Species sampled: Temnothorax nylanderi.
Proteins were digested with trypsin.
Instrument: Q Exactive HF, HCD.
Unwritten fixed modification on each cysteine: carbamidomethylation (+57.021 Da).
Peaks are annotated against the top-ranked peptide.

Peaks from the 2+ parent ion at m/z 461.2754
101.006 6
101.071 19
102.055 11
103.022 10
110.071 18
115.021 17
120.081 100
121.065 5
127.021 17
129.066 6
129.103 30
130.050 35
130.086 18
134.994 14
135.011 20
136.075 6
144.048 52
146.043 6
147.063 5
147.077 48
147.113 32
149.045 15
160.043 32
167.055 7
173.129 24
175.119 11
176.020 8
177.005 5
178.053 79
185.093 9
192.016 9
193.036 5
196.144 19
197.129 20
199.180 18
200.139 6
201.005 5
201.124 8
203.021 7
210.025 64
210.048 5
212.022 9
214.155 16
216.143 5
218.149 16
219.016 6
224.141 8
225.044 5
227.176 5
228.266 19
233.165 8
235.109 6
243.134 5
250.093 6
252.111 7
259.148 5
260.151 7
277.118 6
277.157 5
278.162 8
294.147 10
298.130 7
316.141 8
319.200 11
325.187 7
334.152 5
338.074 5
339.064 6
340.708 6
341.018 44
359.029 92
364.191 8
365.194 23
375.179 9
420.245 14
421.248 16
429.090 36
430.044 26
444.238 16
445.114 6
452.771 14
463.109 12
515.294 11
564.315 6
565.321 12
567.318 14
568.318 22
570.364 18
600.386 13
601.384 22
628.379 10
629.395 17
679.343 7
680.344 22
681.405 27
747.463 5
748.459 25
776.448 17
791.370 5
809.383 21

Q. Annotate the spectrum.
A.
* 101.071 = a1
* 120.081 = imm. F
* 129.103 = y1-H2O
* 130.086 = y1-NH3
* 147.113 = y1
* 200.139 = y2-H2O
* 201.124 = y2-NH3
* 214.155 = a2
* 218.149 = y2
* 224.141 = b2-H2O
* 319.200 = y3
* 340.708 = y6++
* 420.245 = y4
* 567.318 = y5
* 776.448 = y7-NH3

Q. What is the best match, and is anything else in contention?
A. QLLFTTAK
Match probability: 0.99